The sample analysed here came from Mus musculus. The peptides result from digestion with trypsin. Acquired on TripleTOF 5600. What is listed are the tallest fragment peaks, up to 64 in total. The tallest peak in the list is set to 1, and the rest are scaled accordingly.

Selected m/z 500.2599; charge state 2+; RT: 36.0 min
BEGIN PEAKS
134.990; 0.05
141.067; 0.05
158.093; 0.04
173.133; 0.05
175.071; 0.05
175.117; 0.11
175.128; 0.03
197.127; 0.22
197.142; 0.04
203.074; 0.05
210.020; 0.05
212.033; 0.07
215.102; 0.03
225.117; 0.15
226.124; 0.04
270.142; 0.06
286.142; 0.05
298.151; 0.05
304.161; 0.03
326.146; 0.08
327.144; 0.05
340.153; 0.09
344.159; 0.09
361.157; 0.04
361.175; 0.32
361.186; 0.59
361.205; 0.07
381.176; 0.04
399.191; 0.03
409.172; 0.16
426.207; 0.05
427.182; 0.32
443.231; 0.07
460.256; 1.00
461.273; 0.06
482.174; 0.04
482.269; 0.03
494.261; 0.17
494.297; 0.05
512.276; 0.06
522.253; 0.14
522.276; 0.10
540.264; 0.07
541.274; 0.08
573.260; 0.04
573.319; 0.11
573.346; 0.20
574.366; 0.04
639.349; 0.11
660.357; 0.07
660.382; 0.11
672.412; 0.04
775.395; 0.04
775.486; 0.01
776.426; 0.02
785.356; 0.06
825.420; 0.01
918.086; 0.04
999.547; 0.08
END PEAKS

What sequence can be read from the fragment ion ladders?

The precursor appears at m/z 500.2599 with charge 2+; its neutral mass is 998.505 Da.

Reading the y ions from the C-terminus, with water plus a proton (19.018) as the start:
y1 175.117: +156.099 = R
y2 304.161: +129.044 = E
y3 460.256: +156.095 = R
y4 573.346: +113.090 = L/I
y5 660.382: +87.036 = S
y6 775.395: +115.013 = D
What is left from the last y ion to MH+: 224.12 = a gap of unknown composition

b ladder as read from the N-terminus, with a proton (1.007) as the base:
b 340.153: +339.146 = a gap of unknown composition
b 427.182: +87.029 = S
b 540.264: +113.082 = L/I
b 825.420: +285.156 = a gap, perhaps E + R, or V + W
From the final b ion to the full peptide (MH+, water subtracted): 156.08 = R

Reading, N- to C-terminus: [gap 224.12]DSLRER (unresolved stretches are given as masses). L stands for leucine or isoleucine, which have the same mass.

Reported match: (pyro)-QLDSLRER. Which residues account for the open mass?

224.12: (pyro)-QL, 224.116 by calculation
Peptide mass: 998.515 Da (calculated).

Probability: 95%
Peak annotations: 460.26 (y_3), 427.18 (b_4), 197.13 (a_2), 573.35 (y_4), 409.17 (b_4-H2O), 522.25 (b_5-H2O), 660.38 (y_5), 175.12 (y_1), 340.15 (b_3), 443.23 (y_3-NH3), 540.26 (b_5), 775.40 (y_6), 158.09 (y_1-NH3), 304.16 (y_2), 825.42 (b_7)